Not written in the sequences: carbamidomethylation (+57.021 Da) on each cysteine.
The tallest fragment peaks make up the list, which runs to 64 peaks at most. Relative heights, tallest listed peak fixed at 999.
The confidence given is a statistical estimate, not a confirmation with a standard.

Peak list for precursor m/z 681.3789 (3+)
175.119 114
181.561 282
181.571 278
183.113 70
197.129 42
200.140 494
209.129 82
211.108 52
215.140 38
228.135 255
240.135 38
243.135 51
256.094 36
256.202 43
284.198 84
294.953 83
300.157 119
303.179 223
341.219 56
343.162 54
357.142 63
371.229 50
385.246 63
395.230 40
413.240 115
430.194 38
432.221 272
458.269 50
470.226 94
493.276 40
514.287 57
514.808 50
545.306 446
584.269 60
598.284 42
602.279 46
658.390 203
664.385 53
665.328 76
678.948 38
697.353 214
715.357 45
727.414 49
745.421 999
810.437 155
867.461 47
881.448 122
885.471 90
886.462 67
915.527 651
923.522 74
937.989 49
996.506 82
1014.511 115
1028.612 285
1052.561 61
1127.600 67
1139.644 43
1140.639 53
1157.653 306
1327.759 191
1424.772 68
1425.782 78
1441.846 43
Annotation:
y1+: 175.119
internal-TL-H2O: 197.129
a2+: 200.140
b2-NH3+: 211.108
internal-TL: 215.140
b2+: 228.135
internal-EI: 243.135
internal-LK[Acetyl]-CO: 256.202
internal-LK[Acetyl]: 284.198
internal-K[Acetyl]E: 300.157
y2+: 303.179
b3+: 343.162
internal-IK[Acetyl]S: 371.229
internal-TLK[Acetyl]: 385.246
internal-LK[Acetyl]E-H2O: 395.230
internal-LK[Acetyl]E: 413.240
b4+: 430.194
y3+: 432.221
y7++: 458.269
internal-TLK[Acetyl]E: 514.287
y8++: 514.808
y4+: 545.306
b6-H2O+: 584.269
b6+: 602.279
y5+: 658.390
y10++: 664.385
b7-H2O+: 697.353
b7+: 715.357
y6-H2O+: 727.414
y6+: 745.421
b8-H2O+: 867.461
b8+: 885.471
y7+: 915.527
b9-H2O+: 996.506
b9+: 1014.511
y8+: 1028.612
b10+: 1127.600
y9-H2O+: 1139.644
y9-H2O+ isotope: 1140.639
y9+: 1157.653
y10+: 1327.759
Match: NLDSATLK[Acetyl]EIK[Acetyl]SIIEQR
Conf.: fairly high
Other candidates: none
Cleavages seen: 14 of 16
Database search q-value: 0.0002
Source protein: Structural maintenance of chromosomes protein 3 (SMC3, P47037)
Protein's organism: Saccharomyces cerevisiae
Order not shown by the fragments: N1-L2, A5-T6

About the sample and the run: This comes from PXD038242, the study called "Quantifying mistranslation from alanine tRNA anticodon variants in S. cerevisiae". Origin (species): Saccharomyces cerevisiae. Conditions of this sample: material: cells; medium: medium lacking leucine and uracil. Digestion enzyme: trypsin. Data were collected with HCD fragmentation on Orbitrap Eclipse.